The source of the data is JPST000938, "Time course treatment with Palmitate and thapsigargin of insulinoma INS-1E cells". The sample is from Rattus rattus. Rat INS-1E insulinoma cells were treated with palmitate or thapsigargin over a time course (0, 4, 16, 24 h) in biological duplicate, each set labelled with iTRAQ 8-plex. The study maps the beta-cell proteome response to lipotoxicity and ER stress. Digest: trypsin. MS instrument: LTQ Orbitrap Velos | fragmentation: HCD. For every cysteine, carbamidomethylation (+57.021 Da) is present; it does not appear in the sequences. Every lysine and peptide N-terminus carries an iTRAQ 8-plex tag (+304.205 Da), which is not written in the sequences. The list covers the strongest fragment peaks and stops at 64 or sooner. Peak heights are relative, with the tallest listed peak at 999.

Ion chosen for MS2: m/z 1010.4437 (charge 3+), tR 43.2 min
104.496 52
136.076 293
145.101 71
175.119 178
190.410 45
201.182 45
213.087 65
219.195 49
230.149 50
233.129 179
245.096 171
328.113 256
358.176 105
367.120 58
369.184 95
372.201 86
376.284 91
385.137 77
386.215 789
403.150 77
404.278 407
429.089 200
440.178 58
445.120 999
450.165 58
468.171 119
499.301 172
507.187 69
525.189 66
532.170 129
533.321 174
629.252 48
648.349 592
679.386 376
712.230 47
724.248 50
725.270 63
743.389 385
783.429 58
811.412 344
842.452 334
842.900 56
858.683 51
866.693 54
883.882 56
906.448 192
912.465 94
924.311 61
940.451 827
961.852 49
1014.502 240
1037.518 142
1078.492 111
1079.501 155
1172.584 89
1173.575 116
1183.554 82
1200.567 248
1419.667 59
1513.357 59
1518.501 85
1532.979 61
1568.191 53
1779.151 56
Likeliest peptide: VEDYEPYPDDGM[+15.9949]GYGDYPM[+15.9949]LPNR - confident, 99%
Formula: C126[13C]7H189N30[15N]O46S2
Theoretical neutral mass: 3028.3050 Da
Error: +1.4 ppm
Matched intensity: 68%
Backbone bonds with an ion: 13 of 22
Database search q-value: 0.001
Protein: NADH dehydrogenase [ubiquinone] 1 beta subcomplex subunit 8, mitochondrial (Ndufb8, B2RYS8)
Residues: 59-81
Precursor neutral mass: 3028.309 Da
Residues the ladder does not order: P8-Y14, G15-D16, P18-M19, P21-N22
Assigned peaks:
- 940.451: b5
- 386.215: y3
- 648.349: b3
- 404.278: b1
- 743.389: y6
- 679.386: y6-CH4SO
- 811.412: b4
- 842.452: y7-CH4SO
- 136.076: imm Y
- 328.113: internal PDD
- 1200.567: b7
- 1014.502: y9-CH4SO
- 906.448: y7
- 175.119: y1
- 533.321: b2
- 499.301: y4
- 245.096: internal PM[+15.9949]
- 1037.518: b6
- 532.170: internal PDDGM[+15.9949]
- 1173.575: a7 iso1
- 1078.492: y9
- 358.176: internal PYP
- 369.184: y3-NH3
- 912.465: a5
- 376.284: a1
- 1172.584: a7
- 372.201: y6^2
- 385.137: internal PDDG
- 213.087: internal PD